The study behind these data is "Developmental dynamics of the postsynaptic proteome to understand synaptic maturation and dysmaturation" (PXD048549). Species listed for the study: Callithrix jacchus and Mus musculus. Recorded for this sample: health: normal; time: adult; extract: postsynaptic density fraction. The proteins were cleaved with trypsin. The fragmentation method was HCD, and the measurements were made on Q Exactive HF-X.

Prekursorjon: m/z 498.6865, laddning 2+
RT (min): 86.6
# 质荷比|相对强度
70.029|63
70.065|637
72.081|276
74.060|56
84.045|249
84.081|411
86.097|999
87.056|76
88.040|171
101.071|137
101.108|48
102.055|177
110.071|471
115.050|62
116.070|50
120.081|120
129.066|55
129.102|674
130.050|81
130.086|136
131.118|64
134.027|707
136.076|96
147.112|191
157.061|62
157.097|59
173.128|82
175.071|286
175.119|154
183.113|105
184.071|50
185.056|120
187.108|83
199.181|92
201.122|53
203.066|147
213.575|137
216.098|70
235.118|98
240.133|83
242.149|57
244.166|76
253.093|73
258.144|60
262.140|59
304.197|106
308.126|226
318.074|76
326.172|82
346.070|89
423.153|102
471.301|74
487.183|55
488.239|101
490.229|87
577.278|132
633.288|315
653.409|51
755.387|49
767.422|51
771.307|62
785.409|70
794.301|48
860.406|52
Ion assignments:
147.112 → y(1) +K
308.126 → y(2) +C(cm)
423.153 → y(3) +D
633.288 → y(5) +PL
794.301 → y(6) +C(cm)
203.066 → b(2) +DS
129.102 → y(1)-H2O
130.086 → y(1)-NH3
185.056 → b(2)-H2O
346.070 → b(3)-H2O
88.040 → a(1)
175.071 → a(2)
326.172 → int(PLD)
487.183 → int(C(cm)PLD)
70.065 → P immonium
84.081 → K-NH3 immonium
86.097 → L/I immonium
101.108 → K immonium
Rank 1: DSC(cm)PLDC(cm)K, confident
Modified residues: carboxymethylation on C3 and carboxymethylation on C7 | Chemical formula: C38H61N9O18S2 | Precursor mass error: +0.9 ppm | Share of listed intensity explained: 48% | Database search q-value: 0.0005 | Measured neutral mass: 995.358 Da